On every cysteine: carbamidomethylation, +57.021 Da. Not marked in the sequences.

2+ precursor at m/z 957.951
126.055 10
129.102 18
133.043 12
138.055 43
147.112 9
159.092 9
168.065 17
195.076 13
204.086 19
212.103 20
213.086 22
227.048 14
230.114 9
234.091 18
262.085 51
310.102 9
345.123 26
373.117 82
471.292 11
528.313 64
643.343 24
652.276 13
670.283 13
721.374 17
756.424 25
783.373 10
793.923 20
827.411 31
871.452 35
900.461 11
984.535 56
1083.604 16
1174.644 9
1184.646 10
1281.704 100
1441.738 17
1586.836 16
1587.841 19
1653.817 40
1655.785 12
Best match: TCPDCPTVIDLN[Deamidated]GPQVK
How sure: very high, 99%
Modified residues: deamidation on N12 | Intensity explained: 69% | Bond coverage: 12 of 16 | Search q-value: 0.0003 | Observed mass: 1913.887 Da
Annotation: y1-H2O at 129.102, Imm-C(cam) at 133.043, y1 at 147.112, int. PD at 213.086, a2 at 234.091, b2 at 262.085, int. CPD at 373.117, y4 at 471.292, y5 at 528.313, y6 at 643.343, int. PDCPTV at 670.283, y13(2+) at 721.374, y7 at 756.424, y15(2+) at 827.411, y8 at 871.452, y9 at 984.535, y10 at 1083.604, y11 at 1184.646, y12 at 1281.704, y13 at 1441.738, y15 at 1653.817

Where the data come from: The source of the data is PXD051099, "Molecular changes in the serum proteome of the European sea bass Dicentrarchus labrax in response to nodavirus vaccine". The sample material stems from Dicentrarchus labrax. The peptides come from proteins digested with trypsin. The instrument in this experiment was Orbitrap Exploris 480.